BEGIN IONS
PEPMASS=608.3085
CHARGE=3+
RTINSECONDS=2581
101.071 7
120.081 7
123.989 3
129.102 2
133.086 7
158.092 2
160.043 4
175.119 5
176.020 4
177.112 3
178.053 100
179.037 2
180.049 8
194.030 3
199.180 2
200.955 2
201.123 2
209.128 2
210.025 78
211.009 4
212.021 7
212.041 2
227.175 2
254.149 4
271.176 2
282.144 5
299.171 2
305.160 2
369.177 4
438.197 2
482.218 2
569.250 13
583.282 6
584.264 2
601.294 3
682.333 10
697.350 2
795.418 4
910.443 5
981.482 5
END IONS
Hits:
1) [Carbamidomethyl]-QISSQIQADLISC[Carbamidomethyl]FR (60%)
Precursor neutral mass: 1821.904 Da
Fragment matches: 569.250 -> y4; 682.333 -> y5; 101.071 -> imm Q; 120.081 -> imm F; 583.282 -> b5-H2O; 282.144 -> b2-NH3; 981.482 -> y8; 910.443 -> y7; 175.119 -> y1; 369.177 -> b3-NH3; 795.418 -> y6; 601.294 -> b5; 482.218 -> y3; 158.092 -> a1; 584.264 -> b5-NH3; 299.171 -> b2; 305.160 -> y2-NH3; 271.176 -> a2; 697.350 -> b6-NH3

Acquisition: The sample comes from Macrostomum lignano. Sample conditions: strain: DV1; material: adhesive footprints. The enzyme used for digestion was trypsin. How were the spectra acquired? On Q Exactive, using HCD.